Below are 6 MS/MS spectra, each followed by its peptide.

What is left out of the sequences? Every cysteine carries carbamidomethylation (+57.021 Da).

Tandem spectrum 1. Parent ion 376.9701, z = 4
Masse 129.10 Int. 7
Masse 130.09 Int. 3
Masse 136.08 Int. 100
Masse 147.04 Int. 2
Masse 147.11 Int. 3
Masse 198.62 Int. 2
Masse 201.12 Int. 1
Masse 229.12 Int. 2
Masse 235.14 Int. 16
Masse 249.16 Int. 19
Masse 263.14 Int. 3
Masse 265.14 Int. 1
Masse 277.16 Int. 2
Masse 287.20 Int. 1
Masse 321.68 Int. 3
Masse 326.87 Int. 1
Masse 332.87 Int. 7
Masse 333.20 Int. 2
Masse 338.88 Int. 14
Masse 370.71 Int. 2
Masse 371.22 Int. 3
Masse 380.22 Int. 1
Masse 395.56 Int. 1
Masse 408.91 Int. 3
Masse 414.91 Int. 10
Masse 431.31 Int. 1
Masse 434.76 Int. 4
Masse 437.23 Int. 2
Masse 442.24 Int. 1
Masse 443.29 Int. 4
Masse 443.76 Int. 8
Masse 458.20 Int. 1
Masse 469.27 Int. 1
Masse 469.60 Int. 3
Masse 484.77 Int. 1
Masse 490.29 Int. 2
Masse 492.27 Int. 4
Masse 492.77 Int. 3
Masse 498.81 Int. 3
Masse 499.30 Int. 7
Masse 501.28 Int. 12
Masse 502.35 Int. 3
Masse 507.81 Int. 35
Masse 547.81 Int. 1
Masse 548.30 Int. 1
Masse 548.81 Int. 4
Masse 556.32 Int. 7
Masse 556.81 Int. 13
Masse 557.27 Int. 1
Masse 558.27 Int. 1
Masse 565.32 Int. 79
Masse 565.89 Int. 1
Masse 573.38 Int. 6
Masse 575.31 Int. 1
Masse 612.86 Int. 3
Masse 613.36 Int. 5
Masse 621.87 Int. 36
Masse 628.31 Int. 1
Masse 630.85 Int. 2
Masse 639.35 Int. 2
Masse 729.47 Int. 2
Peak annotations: y1 +K = 147.11, y3 +RK = 431.31, y4 +A = 502.35, y5 +A = 573.38, y5 2+ = 287.20, y7 +GV = 729.47, y8 2+ +R = 443.29, y9 2+ +E = 507.81, y9 3+ = 338.88, y10 2+ +D = 565.32, y11 2+ +L = 621.87, y11 3+ = 414.91, y12 3+ +Y = 469.27, b2 +VY = 263.14, y1-H2O = 129.10, y1-NH3 = 130.09, y9-H2O 2+ = 498.81, y9-NH3 2+ = 499.30, y10-H2O 2+ = 556.32, y10-NH3 2+ = 556.81, y11-H2O 2+ = 612.86, y11-NH3 2+ = 613.36, a2 = 235.14, int LD-CO = 201.12, int LD = 229.12, int YL-CO = 249.16, int YL = 277.16, int ERGV = 442.24, int DERG = 458.20, immonium Y = 136.08
Putative peptide: VYLDERGVAARKK (confident)
Matched intensity: 82%
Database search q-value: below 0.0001
Observed mass: 1503.851 Da

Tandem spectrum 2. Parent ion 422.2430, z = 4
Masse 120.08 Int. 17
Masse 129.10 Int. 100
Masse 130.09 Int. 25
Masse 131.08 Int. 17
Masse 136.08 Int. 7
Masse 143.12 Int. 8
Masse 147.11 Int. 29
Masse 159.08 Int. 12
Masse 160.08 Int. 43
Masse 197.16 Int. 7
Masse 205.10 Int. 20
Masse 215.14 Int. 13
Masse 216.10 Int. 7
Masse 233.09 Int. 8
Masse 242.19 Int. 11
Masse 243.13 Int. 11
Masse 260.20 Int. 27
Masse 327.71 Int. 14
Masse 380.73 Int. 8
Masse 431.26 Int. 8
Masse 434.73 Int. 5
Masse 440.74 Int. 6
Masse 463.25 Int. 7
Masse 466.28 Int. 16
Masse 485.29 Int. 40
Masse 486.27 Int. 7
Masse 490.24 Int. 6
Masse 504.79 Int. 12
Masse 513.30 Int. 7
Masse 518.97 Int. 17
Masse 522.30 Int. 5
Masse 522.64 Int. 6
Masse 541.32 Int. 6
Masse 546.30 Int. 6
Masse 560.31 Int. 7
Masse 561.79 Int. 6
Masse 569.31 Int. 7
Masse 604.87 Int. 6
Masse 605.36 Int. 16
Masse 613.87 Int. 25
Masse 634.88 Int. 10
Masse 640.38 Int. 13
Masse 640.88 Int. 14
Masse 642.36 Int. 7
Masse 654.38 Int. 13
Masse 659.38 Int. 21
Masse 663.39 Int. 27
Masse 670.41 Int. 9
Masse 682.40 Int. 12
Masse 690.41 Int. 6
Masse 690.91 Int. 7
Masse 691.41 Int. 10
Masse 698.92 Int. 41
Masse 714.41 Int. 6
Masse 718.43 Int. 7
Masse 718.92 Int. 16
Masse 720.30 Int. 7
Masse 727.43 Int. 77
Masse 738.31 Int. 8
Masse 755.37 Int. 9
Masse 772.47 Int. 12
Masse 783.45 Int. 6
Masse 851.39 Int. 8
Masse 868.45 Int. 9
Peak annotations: y1 +K = 147.11, y4 +RNE = 546.30, y5 +L = 659.38, y6 +I = 772.47, y10 2+ = 613.87, y11 2+ +I = 670.41, y12 2+ +G = 698.92, y12 3+ = 466.28, y13 2+ +G = 727.43, y13 3+ = 485.29, y14 3+ +T = 518.97, b2 +MT = 233.09, y1-H2O = 129.10, y1-NH3 = 130.09, y5-NH3 = 642.36, y9-NH3 2+ = 541.32, y10-H2O 2+ = 604.87, y10-NH3 2+ = 605.36, y12-NH3 2+ = 690.41, y13-H2O 2+ = 718.43, y13-NH3 2+ = 718.92, a2 = 205.10, int TG-CO = 131.08, int TG = 159.08, int TGG = 216.10, y12-NH3 2+ 13C = 690.91, y12-NH3 2+ 13C2 = 691.41
Putative peptide: MTGGIQRGLILRNEK (confident)
Matched intensity: 59%
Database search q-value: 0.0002
Observed mass: 1684.943 Da

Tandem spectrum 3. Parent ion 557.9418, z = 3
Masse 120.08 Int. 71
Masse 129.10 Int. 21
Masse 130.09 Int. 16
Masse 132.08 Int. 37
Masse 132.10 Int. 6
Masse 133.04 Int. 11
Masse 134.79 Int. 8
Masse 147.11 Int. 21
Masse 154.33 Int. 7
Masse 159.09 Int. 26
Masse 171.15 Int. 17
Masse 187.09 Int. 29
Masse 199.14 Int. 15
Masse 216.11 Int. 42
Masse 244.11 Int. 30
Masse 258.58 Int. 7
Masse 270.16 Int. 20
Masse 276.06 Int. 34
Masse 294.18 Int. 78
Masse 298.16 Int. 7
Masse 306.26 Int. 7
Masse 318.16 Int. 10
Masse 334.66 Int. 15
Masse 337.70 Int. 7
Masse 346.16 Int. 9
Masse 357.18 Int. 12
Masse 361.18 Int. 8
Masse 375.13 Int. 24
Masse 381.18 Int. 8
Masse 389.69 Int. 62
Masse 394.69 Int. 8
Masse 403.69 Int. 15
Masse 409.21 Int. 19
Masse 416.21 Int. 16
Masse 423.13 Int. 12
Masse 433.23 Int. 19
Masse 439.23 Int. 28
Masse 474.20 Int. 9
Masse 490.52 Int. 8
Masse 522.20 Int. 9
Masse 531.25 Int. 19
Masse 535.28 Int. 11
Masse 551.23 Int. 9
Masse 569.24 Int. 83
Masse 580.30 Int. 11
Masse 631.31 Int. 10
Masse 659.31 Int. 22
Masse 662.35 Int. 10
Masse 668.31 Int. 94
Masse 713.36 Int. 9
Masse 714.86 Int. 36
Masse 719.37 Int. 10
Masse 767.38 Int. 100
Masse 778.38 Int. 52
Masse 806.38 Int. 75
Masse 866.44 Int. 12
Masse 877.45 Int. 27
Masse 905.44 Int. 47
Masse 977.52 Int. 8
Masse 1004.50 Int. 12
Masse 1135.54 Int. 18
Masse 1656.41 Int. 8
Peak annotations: y1 +K = 147.11, y2 +F = 294.18, y3 +D = 409.21, y4 +C = 569.24, y5 +V = 668.31, y5 2+ = 334.66, y6 +V = 767.38, y7 +V = 866.44, y11 2+ = 714.86, b2 +GW = 244.11, b4 +MR = 531.25, b5 +Q = 659.31, b6 +F = 806.38, b6 2+ = 403.69, b7 +V = 905.44, y1-H2O = 129.10, y1-NH3 = 130.09, y4-H2O = 551.23, b6-H2O 2+ = 394.69, a2 = 216.11, a5 = 631.31, a6 = 778.38, a7 = 877.45, int VV-CO = 171.15, int VV = 199.14, int CD = 276.06, int VCD = 375.13, int MRQ = 416.21, int CDF = 423.13, int VVCD = 474.20, int VCDF = 522.20, immonium F = 120.08, immonium C(cam) = 133.04, immonium W = 159.09
Putative peptide: GWMRQFVVVCDFK (confident)
Matched intensity: 73%
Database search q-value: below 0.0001
Observed mass: 1670.804 Da

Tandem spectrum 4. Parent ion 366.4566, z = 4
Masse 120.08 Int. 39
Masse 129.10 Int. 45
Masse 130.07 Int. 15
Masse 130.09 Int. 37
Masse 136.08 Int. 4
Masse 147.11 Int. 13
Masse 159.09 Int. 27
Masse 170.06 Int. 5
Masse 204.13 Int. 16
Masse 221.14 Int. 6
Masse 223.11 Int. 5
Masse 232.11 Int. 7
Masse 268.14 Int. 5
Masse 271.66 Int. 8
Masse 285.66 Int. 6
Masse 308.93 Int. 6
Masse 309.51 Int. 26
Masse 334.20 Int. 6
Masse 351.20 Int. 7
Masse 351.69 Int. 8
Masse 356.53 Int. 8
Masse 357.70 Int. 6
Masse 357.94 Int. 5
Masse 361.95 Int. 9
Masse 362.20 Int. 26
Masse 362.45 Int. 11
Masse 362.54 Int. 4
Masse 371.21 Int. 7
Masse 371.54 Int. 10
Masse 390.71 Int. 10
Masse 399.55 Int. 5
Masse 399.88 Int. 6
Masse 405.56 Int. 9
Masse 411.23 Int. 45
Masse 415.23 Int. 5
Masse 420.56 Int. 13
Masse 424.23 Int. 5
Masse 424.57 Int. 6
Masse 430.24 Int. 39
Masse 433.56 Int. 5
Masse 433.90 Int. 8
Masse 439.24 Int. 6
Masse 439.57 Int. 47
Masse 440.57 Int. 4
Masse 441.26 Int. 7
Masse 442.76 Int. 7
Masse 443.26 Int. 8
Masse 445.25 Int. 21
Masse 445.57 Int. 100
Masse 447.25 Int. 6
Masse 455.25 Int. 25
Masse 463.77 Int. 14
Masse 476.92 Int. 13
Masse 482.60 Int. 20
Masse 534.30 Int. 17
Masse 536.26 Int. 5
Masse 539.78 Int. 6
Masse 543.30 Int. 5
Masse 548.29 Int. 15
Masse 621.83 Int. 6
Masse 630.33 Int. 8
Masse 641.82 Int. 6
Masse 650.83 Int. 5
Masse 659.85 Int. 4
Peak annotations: y1 +K = 147.11, y2 +G = 204.13, y3 +F = 351.20, y6 2+ +SRW = 390.71, y7 2+ +L = 447.25, b3 2+ +QRR = 221.14, b4 2+ +E = 285.66, b7 2+ +LSR = 463.77, b7 3+ = 309.51, b8 3+ +W = 371.54, b9 3+ +F = 420.56, b10 3+ +G = 439.57, y1-H2O = 129.10, y1-NH3 = 130.09, b2-NH3 = 268.14, b7-NH3 2+ = 455.25, b8-NH3 2+ = 548.29, b9-NH3 2+ = 621.83, parent-H2O 4+ = 361.95, immonium F = 120.08, immonium W = 159.09
Putative peptide: QRRELSRWFGK (confident)
Matched intensity: 43%
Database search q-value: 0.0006
Observed mass: 1461.797 Da

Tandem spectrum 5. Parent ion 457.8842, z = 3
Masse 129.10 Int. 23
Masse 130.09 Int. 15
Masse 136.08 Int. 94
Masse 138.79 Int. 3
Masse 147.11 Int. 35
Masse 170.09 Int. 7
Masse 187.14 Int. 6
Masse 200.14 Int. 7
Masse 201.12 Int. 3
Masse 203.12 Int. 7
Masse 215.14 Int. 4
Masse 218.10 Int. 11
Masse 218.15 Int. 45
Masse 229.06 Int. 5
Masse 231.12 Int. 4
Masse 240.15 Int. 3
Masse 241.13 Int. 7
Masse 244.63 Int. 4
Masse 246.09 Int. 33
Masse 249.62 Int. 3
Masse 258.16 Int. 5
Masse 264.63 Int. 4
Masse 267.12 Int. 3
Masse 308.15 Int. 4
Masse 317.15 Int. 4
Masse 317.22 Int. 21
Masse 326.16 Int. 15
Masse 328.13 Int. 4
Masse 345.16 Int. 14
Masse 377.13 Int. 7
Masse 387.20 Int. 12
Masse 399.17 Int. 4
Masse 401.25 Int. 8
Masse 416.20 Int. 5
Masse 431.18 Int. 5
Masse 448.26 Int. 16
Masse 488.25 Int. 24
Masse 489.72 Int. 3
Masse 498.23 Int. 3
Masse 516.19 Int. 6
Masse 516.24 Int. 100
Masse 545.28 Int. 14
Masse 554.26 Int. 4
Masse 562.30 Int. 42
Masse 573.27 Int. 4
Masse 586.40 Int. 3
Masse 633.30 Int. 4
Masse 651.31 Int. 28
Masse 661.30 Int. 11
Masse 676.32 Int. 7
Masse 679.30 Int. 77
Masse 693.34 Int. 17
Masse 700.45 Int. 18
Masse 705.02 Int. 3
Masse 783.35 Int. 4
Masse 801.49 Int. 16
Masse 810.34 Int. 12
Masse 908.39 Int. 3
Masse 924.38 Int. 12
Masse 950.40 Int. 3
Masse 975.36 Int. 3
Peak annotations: y1 +K = 147.11, y2 +A = 218.15, y3 +V = 317.22, y4 +M = 448.26, y5 +N = 562.30, y6 +M = 693.34, b2 +TR = 258.16, b3 +E = 387.20, b4 +E = 516.24, b5 +Y = 679.30, b6 +M = 810.34, b7 +N = 924.38, y1-H2O = 129.10, y1-NH3 = 130.09, y2-H2O = 200.14, y2-NH3 = 201.12, y5-NH3 = 545.28, y6-NH3 = 676.32, b2-H2O = 240.15, b2-NH3 = 241.13, b4-H2O = 498.23, b4-H2O 2+ = 249.62, b5-H2O = 661.30, a4 = 488.25, a5 = 651.31, int MV-CO = 203.12, int MN-CO = 218.10, int MV = 231.12, int MN = 246.09, int NMV = 345.16, int MNM = 377.13, int NMVA = 416.20, immonium Y = 136.08
Putative peptide: TREEYMNMVAK (confident)
Matched intensity: 82%
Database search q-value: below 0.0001
Observed mass: 1370.631 Da

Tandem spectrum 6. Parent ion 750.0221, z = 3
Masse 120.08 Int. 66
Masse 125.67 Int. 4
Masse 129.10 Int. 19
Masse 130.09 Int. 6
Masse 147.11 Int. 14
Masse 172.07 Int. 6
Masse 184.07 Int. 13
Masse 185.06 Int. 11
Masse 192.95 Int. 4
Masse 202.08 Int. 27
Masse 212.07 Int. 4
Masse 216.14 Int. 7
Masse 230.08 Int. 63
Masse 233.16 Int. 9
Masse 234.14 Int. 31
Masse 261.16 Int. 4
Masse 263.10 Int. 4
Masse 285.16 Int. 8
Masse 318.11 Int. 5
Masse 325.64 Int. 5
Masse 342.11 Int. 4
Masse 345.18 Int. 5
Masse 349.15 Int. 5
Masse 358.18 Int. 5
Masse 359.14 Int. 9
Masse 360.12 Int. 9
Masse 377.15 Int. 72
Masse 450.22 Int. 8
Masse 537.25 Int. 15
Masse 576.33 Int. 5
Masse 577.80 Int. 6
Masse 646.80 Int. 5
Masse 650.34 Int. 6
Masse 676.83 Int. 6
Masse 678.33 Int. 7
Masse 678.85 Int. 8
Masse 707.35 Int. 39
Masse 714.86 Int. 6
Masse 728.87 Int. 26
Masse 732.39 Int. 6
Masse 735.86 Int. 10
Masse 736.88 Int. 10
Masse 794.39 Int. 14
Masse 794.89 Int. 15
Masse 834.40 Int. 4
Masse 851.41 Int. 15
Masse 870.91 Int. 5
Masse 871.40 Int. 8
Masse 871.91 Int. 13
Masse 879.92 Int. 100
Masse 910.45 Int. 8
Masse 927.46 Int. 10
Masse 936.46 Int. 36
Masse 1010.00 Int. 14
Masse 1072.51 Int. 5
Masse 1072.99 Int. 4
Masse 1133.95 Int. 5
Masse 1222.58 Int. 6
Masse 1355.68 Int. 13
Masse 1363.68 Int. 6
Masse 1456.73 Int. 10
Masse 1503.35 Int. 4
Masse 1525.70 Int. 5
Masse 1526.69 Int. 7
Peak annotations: y1 +K = 147.11, y2 +S = 234.14, y4 +SE = 450.22, y5 +S = 537.25, y6 +I = 650.34, y8 +PY = 910.45, y12 = 1355.68, y12 2+ = 678.33, y13 +T = 1456.73, y13 2+ = 728.87, y14 2+ +M = 794.39, y15 2+ +N = 851.41, y16 2+ +G = 879.92, y17 2+ +L = 936.46, y18 2+ +F = 1010.00, b2 +ND = 230.08, b3 +F = 377.15, y1-H2O = 129.10, y1-NH3 = 130.09, y2-H2O = 216.14, y3-H2O = 345.18, y16-H2O 2+ = 870.91, y16-NH3 2+ = 871.40, y17-H2O 2+ = 927.46, b2-H2O = 212.07, b3-H2O = 359.14, b3-NH3 = 360.12, a2 = 202.08, a3 = 349.15, int GN = 172.07, int FL-CO = 233.16, int FL = 261.16, int DF = 263.10, int LGN = 285.16, immonium F = 120.08, y14 2+ 13C = 794.89, y16-NH3 2+ 13C = 871.91
Putative peptide: NDFLGNMTTTSRPYISSESK (confident)
Matched intensity: 78%
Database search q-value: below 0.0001
Observed mass: 2247.044 Da

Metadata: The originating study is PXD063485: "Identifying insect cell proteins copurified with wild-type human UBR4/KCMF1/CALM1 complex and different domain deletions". Derived from Trichoplusia ni. Conditions of this sample: strain: High Five cells; material: purified recombinant human UBR4/KCMF1/CALM1 complex with copurified insect proteins; extract: HisTrap affinity and size-exclusion purification. Proteolytic enzyme: trypsin. MS instrument: Orbitrap Exploris 480 | fragmentation: HCD.